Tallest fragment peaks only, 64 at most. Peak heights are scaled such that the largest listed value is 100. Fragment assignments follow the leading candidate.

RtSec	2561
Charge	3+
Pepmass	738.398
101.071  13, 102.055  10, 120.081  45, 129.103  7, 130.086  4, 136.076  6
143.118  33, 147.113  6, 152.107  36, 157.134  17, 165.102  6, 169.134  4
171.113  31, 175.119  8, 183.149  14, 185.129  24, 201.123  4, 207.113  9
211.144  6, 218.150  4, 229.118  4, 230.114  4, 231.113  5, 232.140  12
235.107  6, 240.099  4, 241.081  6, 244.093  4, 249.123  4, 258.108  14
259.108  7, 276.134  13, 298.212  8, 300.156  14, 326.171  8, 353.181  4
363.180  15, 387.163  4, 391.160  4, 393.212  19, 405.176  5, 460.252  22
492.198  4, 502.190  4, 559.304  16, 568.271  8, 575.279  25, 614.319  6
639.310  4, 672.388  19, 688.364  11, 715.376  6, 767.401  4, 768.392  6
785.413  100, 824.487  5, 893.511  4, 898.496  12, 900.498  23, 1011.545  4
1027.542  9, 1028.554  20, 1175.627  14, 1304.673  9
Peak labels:
ion	m/z
y1	147.113
y2	218.150
y5	460.252
y6	575.279
y7	688.364
y8	785.413
y8^2	393.212
y9	898.496
y10	1027.542
b2	185.129
b3	298.212
b8	824.487
y1-H2O	129.103
y1-NH3	130.086
y2-NH3	201.123
y8-H2O	767.401
y8-NH3	768.392
b9-H2O	893.511
a2	157.134
int. LP-CO	183.149
int. SF-CO	207.113
int. LP	211.144
int. ID	229.118
int. QE-CO	230.114
int. SF	235.107
int. QE-H2O	240.099
int. QE	258.108
int. FQ	276.134
int. PID	326.171
int. FQE-H2O	387.163
int. FQE	405.176
int. PIDGNA	568.271
immonium Q	101.071
immonium E	102.055
immonium F	120.081
Call: ALLSSK(cr)GVSFQELPIDGNAAK
Confidence: 99%
Runners-up: none
Modified residues: crotonylation on K6 | Elemental formula: C99H161N25O32 | Backbone bonds with an ion: 11 of 20 | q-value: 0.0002 | Observed mass: 2212.172 Da

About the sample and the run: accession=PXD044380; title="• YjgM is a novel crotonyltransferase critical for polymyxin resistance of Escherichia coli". Origin (species): Escherichia coli. Sample conditions: material: whole-cell protein; genotype: wild type; extract: crotonyl-lysine peptide enrichment. Proteolytic enzyme: trypsin. Spectra from Q Exactive, fragmentation method HCD.